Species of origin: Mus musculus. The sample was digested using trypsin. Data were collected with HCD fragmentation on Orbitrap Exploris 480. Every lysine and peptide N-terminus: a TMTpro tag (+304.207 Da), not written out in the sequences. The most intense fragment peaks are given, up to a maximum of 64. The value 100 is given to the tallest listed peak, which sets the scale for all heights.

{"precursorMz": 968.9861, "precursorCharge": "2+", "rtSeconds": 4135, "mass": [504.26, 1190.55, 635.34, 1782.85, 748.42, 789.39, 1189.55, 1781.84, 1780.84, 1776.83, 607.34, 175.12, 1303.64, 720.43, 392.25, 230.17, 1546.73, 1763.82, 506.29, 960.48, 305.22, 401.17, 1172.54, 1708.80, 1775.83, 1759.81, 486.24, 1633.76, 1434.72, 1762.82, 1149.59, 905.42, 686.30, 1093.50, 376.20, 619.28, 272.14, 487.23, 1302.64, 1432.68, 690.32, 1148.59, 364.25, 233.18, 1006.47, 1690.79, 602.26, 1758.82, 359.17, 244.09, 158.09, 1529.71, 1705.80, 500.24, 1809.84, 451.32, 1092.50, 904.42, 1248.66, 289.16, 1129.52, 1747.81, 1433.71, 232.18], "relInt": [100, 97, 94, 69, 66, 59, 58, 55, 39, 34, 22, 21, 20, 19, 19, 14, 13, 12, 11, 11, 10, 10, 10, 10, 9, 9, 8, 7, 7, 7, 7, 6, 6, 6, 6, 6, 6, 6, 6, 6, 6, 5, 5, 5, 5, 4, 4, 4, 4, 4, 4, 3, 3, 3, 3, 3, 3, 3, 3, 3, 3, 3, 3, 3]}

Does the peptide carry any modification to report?
Nope.

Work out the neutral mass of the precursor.
1935.958 Da, where the mass equals 2 times (m/z − 1.00728).

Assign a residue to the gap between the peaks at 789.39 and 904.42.
The separation is 115.03, consistent with aspartate (D) at residue mass 115.03.

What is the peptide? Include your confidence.
#1 SNEIPSTDVADQSNR (confident)

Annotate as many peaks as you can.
[(175.12, "y1"), (289.16, "y2"), (376.20, "y3"), (504.26, "y4"), (619.28, "y5"), (690.32, "y6"), (789.39, "y7"), (904.42, "y8"), (1092.50, "y10"), (1189.55, "y11"), (1302.64, "y12"), (392.25, "b1"), (506.29, "b2"), (635.34, "b3"), (748.42, "b4"), (1148.59, "b8"), (1433.71, "b11"), (158.09, "y1-NH3"), (272.14, "y2-NH3"), (359.17, "y3-NH3"), (486.24, "y4-H2O"), (487.23, "y4-NH3"), (602.26, "y5-NH3"), (364.25, "a1"), (607.34, "a3"), (720.43, "a4"), (960.48, "precursor-NH3^2"), (244.09, "int NE"), (401.17, "int PSTD"), (500.24, "int PSTDV"), (305.22, "whole tag"), (1149.59, "b8 13C")]

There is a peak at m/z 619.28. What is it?
The annotation at m/z 619.28 is y5, which stands for the last 5 residues (DQSNR), charge 1+.